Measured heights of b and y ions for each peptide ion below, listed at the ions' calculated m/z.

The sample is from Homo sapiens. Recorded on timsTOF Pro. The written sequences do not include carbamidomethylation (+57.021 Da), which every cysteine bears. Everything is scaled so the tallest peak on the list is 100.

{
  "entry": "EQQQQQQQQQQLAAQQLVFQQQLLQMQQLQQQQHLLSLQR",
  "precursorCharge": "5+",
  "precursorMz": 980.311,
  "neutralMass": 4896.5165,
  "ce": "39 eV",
  "moz": [386.167, 497.793, 503.294, 514.226, 616.378, 625.852, 642.284, 689.881, 729.462, 746.423, 770.343, 810.452, 866.521, 940.002, 1026.460, 1060.573, 1154.518, 1181.145, 1245.174, 1282.577, 1309.203, 1382.737, 1491.839],
  "relInt": [68, 94, 53, 45, 38, 60, 56, 45, 46, 100, 33, 65, 47, 35, 44, 49, 44, 40, 37, 44, 12, 31, 6],
  "ann": ["b3", "y8++", "y4", "b4", "y5", "y10++", "b5", "y11++", "y6", "y12++", "b6", "y13++", "y7", "y15++", "b8", "y17++", "b9", "y19++", "y20++", "b10", "y21++", "y22++", "y12"]
}

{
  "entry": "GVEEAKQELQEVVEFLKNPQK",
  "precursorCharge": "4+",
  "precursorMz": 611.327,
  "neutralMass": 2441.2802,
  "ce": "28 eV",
  "moz": [372.224, 486.267, 556.783, 670.838, 742.373, 784.894, 871.416, 874.515, 1003.557, 1102.625, 1112.558],
  "relInt": [58, 98, 100, 89, 64, 93, 67, 92, 10, 60, 10],
  "ann": ["y3", "y4", "b10++", "b12++", "b7", "b14++", "b8", "y7", "y8", "y9", "b10"]
}

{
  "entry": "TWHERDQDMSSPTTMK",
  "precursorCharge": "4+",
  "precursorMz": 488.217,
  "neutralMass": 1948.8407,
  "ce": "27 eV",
  "moz": [278.153, 413.186, 480.249, 534.728, 577.301, 643.765, 710.337, 763.335, 825.364, 882.406, 1068.449, 1199.490],
  "relInt": [9, 63, 56, 84, 89, 77, 100, 76, 41, 40, 43, 23],
  "ann": ["y2", "b6++", "y4", "b8++", "y5", "b10++", "b5", "y13++", "b6", "y8", "b8", "b9"]
}

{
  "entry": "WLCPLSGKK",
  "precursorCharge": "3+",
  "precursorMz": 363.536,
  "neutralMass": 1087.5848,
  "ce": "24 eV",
  "moz": [275.208, 332.229, 419.261, 460.201, 532.345, 629.398],
  "relInt": [100, 99, 57, 26, 41, 43],
  "ann": ["y2", "y3", "y4", "b3", "y5", "y6"]
}

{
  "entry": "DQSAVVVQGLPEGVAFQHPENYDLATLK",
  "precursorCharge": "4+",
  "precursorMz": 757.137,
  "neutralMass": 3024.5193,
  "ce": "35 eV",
  "moz": [244.093, 260.197, 331.125, 361.245, 402.162, 432.282, 469.253, 501.230, 545.366, 582.301, 600.299, 650.830, 660.393, 699.367, 714.859, 823.456, 823.912, 827.426, 884.447, 901.957, 937.499, 966.479, 980.500, 997.531, 1015.005, 1066.542, 1100.058, 1163.594, 1164.087, 1213.621, 1263.155, 1300.653],
  "relInt": [73, 65, 63, 87, 100, 37, 52, 88, 62, 93, 72, 84, 41, 61, 58, 68, 61, 39, 39, 46, 17, 16, 16, 39, 53, 9, 70, 45, 78, 54, 77, 48],
  "ann": ["b2", "y2", "b3", "y3", "b4", "y4", "y8++", "b5", "y5", "y10++", "b6", "y11++", "y6", "b7", "y12++", "y7", "y14++", "b8", "b9", "y16++", "y8", "y17++", "b19++", "b10", "y18++", "y9", "y20++", "y10", "y21++", "y22++", "y23++", "y11"]
}

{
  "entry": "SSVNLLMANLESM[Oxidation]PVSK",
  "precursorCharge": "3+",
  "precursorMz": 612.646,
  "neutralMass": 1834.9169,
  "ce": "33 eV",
  "moz": [234.145, 332.670, 397.192, 453.734, 664.333, 793.376, 816.428, 831.434, 906.460],
  "relInt": [46, 100, 62, 83, 59, 57, 82, 86, 50],
  "ann": ["y2", "y6++", "y7++", "y8++", "y6", "y7", "b8", "y15++", "y8"]
}

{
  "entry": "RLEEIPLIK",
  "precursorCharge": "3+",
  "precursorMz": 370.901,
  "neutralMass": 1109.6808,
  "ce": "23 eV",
  "moz": [260.197, 270.192, 399.235, 470.334, 528.278, 641.362],
  "relInt": [54, 27, 100, 70, 35, 52],
  "ann": ["y2", "b2", "b3", "y4", "b4", "b5"]
}

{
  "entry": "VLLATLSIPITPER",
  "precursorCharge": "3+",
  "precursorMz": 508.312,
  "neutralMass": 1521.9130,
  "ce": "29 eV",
  "moz": [413.245, 502.262, 611.413, 615.346, 712.399, 712.430],
  "relInt": [52, 22, 100, 83, 93, 75],
  "ann": ["y7++", "y4", "b6", "y5", "y6", "y13++"]
}

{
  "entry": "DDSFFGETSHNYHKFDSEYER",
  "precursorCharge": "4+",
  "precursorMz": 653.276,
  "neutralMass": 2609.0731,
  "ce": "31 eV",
  "moz": [231.061, 318.093, 465.162, 467.225, 596.267, 683.299, 687.310, 798.326, 812.861, 856.377, 906.884, 906.900, 945.395, 971.422, 999.932, 1073.467, 1073.490],
  "relInt": [56, 45, 48, 16, 77, 27, 17, 30, 58, 72, 23, 48, 100, 61, 58, 53, 30],
  "ann": ["b2", "b3", "b4", "y3", "y4", "y5", "y10++", "y6", "y12++", "y13++", "b15++", "y14++", "y7", "y15++", "y16++", "y17++", "y8"]
}